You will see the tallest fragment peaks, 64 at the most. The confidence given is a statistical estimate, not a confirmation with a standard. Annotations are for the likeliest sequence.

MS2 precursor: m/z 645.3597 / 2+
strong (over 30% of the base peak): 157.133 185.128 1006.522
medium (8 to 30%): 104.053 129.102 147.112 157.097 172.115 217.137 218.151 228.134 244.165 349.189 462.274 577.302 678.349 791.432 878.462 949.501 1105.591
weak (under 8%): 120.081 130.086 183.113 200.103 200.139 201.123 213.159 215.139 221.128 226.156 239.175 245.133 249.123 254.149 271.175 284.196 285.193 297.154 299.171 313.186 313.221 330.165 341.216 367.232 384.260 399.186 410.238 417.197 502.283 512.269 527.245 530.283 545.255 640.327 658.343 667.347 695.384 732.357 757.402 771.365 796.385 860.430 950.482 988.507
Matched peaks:
- 157.133: a2
- 185.128: b2
- 1006.522: y10
- 217.137: int(IM-CO)
- 878.462: y8
- 1105.591: y11
- 678.349: y6
- 157.097: int(VG)
- 349.189: y3
- 462.274: y4
- 791.432: y7
- 949.501: y9
- 129.102: y1-H2O
- 577.302: y5
- 147.112: y1
- 228.134: int(VGA)
- 104.053: imm. M
- 218.151: y2
- 330.165: int(ITD)
- 417.197: int(SITD)
- 245.133: int(IM)
- 341.216: b4
- 130.086: y1-NH3
- 988.507: y10-H2O
- 213.159: int(IV)
- 284.196: b3
- 201.123: y2-NH3
- 200.139: y2-H2O
- 313.221: a4
- 215.139: int(IT)
Match: AIVGASITDIMAK
Reliability: almost certain
Other contenders: none
Formula: C56H100N14O18S
Explained intensity: 83%
Bond coverage: 11 of 12
Protein match: Large ribosomal subunit protein eL24 (AaeL_AAEL008329, Q16Z34)
Residues: 81-93
Order not shown by the fragments: A1-I2

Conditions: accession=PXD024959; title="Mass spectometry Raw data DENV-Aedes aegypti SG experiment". The study's record names Aedes aegypti and Dengue virus. Digested with trypsin.